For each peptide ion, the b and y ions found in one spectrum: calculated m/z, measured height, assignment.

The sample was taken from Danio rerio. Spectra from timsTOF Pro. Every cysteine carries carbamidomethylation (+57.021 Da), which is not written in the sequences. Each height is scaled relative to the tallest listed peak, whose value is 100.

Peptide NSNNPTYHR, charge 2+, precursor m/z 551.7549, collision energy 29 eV
(202.082 : 29.0) [b2],(312.178 : 23.3) [y2],(316.125 : 23.3) [b3],
(430.168 : 20.2) [b4],(475.241 : 29.4) [y3],(527.221 : 14.5) [b5],
(576.289 : 53.4) [y4],(628.269 : 4.2) [b6],(673.342 : 100.0) [y5],
(787.385 : 36.3) [y6],(901.427 : 26.0) [y7],(928.391 : 3.8) [b8]

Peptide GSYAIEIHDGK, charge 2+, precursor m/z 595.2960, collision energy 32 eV
(204.134 : 9.9) [y2],(308.124 : 32.5) [b3],(319.161 : 19.5) [y3],
(379.161 : 44.7) [b4],(456.220 : 76.4) [y4],(492.245 : 5.5) [b5],
(569.304 : 59.0) [y5],(621.288 : 2.9) [b6],(698.347 : 76.4) [y6],
(734.372 : 5.5) [b7],(811.431 : 100.0) [y7],(871.431 : 6.8) [b8],
(882.468 : 55.9) [y8],(986.458 : 2.9) [b9],(1045.531 : 9.6) [y9]

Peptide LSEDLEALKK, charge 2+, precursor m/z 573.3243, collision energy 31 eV
(275.208 : 43.3) [y2],(330.166 : 32.0) [b3],(388.292 : 30.4) [y3],
(445.193 : 23.7) [b4],(459.329 : 56.2) [y4],(558.277 : 20.1) [b5],
(588.372 : 100.0) [y5],(687.320 : 17.5) [b6],(701.456 : 19.1) [y6],
(758.357 : 24.7) [b7],(816.483 : 43.8) [y7],(871.441 : 5.7) [b8],
(945.525 : 40.2) [y8],(999.536 : 11.3) [b9],(1032.557 : 57.2) [y9]

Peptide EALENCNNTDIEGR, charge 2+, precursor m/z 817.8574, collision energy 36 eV
(232.140 : 25.8) [y2],(314.171 : 93.8) [b3],(361.183 : 52.6) [y3],
(443.214 : 54.6) [b4],(474.267 : 19.6) [y4],(557.257 : 29.9) [b5],
(589.294 : 100.0) [y5],(690.342 : 50.5) [y6],(717.287 : 18.6) [b6],
(804.385 : 42.3) [y7],(918.428 : 36.1) [y8],(945.373 : 34.0) [b8],
(1192.501 : 21.7) [y10]

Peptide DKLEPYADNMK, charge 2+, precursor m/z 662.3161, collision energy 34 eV
(244.129 : 51.8) [b2],(278.153 : 31.4) [y2],(357.213 : 100.0) [b3],
(392.196 : 29.7) [y3],(486.256 : 86.6) [b4],(507.223 : 52.3) [y4],
(578.260 : 54.6) [y5],(583.309 : 19.2) [b5],(741.324 : 41.3) [y6],
(746.372 : 5.2) [b6],(817.409 : 20.9) [b7],(838.376 : 62.2) [y7],
(932.436 : 27.3) [b8],(967.419 : 30.2) [y8],(1046.479 : 7.6) [b9],
(1080.503 : 36.0) [y9]

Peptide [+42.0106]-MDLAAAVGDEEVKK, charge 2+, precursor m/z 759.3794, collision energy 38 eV
(275.208 : 26.9) [y2],(289.085 : 7.5) [b2],(374.276 : 7.2) [y3],
(402.169 : 42.3) [b3],(473.206 : 100.0) [b4],(503.319 : 13.4) [y4],
(544.244 : 57.4) [b5],(615.281 : 27.2) [b6],(632.361 : 25.6) [y5],
(714.349 : 10.5) [b7],(747.388 : 16.1) [y6],(771.371 : 17.1) [b8],
(804.410 : 26.6) [y7],(903.478 : 25.2) [y8],(974.515 : 37.4) [y9],
(1045.552 : 20.7) [y10],(1116.589 : 22.3) [y11],(1144.483 : 3.3) [b11],
(1229.674 : 3.0) [y12]

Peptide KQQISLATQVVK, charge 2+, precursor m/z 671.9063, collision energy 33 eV
(246.181 : 3.4) [y2],(257.161 : 18.3) [b2],(345.250 : 30.7) [y3],
(385.219 : 28.1) [b3],(473.308 : 16.1) [y4],(498.303 : 40.5) [b4],
(574.356 : 38.9) [y5],(585.336 : 16.5) [b5],(645.393 : 31.8) [y6],
(698.420 : 34.1) [b6],(758.477 : 28.8) [y7],(769.457 : 50.2) [b7],
(845.509 : 100.0) [y8],(870.504 : 15.4) [b8],(958.593 : 35.2) [y9],
(998.563 : 20.2) [b9],(1086.652 : 34.1) [y10],(1097.631 : 20.2) [b10],
(1196.700 : 12.0) [b11],(1214.710 : 9.4) [y11]

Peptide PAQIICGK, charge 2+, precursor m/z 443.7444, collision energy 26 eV
(204.134 : 38.1) [y2],(297.156 : 46.0) [b3],(364.165 : 56.6) [y3],
(410.240 : 24.8) [b4],(477.249 : 39.8) [y4],(523.324 : 10.6) [b5],
(590.333 : 100.0) [y5],(718.392 : 11.5) [y6],(789.429 : 85.8) [y7]

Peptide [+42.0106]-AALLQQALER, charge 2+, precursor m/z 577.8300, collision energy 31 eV
(298.176 : 25.8) [b3],(304.162 : 36.7) [y2],(411.260 : 31.9) [b4],
(417.246 : 59.4) [y3],(488.283 : 52.4) [y4],(539.319 : 28.4) [b5],
(616.341 : 41.9) [y5],(667.377 : 21.0) [b6],(738.414 : 17.0) [b7],
(744.400 : 100.0) [y6],(857.484 : 62.0) [y7],(970.568 : 19.2) [y8],
(1041.605 : 8.7) [y9]

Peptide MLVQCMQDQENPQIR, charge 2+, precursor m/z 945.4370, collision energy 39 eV
(245.132 : 93.2) [b2],(288.203 : 30.7) [y2],(344.200 : 53.4) [b3],
(416.262 : 68.2) [y3],(472.259 : 47.7) [b4],(513.314 : 100.0) [y4],
(627.357 : 77.3) [y5],(632.289 : 22.7) [b5],(756.400 : 36.4) [y6],
(763.330 : 92.0) [b6],(884.458 : 63.6) [y7],(891.389 : 34.1) [b7],
(999.485 : 10.2) [y8],(1127.544 : 36.4) [y9],(1377.560 : 13.6) [b11],
(1418.615 : 23.9) [y11]

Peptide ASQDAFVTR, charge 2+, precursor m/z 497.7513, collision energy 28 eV
(276.167 : 61.6) [y2],(375.235 : 92.9) [y3],(402.162 : 69.6) [b4],
(473.199 : 8.9) [b5],(522.303 : 42.8) [y4],(593.341 : 22.3) [y5],
(708.367 : 83.1) [y6],(820.384 : 44.7) [b8],(836.426 : 100.0) [y7]

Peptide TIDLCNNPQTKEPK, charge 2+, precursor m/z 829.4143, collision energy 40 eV
(215.139 : 35.4) [b2],(244.166 : 71.7) [y2],(330.166 : 100.0) [b3],
(373.208 : 71.7) [y3],(443.250 : 39.8) [b4],(501.303 : 31.9) [y4],
(602.351 : 47.8) [y5],(603.281 : 37.2) [b5],(717.324 : 10.6) [b6],
(730.409 : 33.6) [y6],(827.462 : 77.0) [y7],(831.367 : 18.6) [b7],
(928.419 : 8.9) [b8],(941.505 : 33.6) [y8],(1055.548 : 24.8) [y9],
(1056.478 : 9.7) [b9],(1215.579 : 9.7) [y10],(1285.620 : 8.0) [b11],
(1328.663 : 17.7) [y11],(1414.663 : 8.0) [b12],(1443.690 : 24.8) [y12]